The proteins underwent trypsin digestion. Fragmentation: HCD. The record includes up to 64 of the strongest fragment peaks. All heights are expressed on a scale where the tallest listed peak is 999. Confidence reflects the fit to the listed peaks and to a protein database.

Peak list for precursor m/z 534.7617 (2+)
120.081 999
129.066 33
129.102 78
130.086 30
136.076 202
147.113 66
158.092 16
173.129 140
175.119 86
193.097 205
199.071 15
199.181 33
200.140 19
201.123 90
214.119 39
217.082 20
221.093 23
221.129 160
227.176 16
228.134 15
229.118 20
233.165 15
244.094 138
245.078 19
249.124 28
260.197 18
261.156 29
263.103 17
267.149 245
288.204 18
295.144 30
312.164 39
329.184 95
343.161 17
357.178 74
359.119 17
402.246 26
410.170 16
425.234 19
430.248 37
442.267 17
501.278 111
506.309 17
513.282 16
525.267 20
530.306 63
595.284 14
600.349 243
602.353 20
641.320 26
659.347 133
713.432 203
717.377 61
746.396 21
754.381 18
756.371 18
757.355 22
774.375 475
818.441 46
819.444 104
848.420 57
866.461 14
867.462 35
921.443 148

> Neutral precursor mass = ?
Result 1067.509 Da; calc: (m/z − 1.00728) × 2.

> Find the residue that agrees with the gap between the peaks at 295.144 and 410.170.
The spacing of 115.026 matches aspartate (D), whose residue mass is 115.027.

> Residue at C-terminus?
Arginine (R)

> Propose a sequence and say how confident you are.
FFDEQNLR
Est. probability: 0.99
Alternatives: none close

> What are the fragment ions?
120.081 Imm-F
158.092 y1-NH3
175.119 y1
200.140 int NL-CO
217.082 int DE-CO
228.134 int NL
245.078 int DE
263.103 int FD
267.149 a2
288.204 y2
295.144 b2
402.246 y3
410.170 b3
513.282 y4-NH3
530.306 y4
659.347 y5
756.371 y6-H2O
757.355 y6-NH3
774.375 y6
921.443 y7
Probably mixed in: GADIIVATPGR (2+), giving b2 129.066, b3 244.094, b4 357.178, y5 501.278, y6 600.349, y7 713.432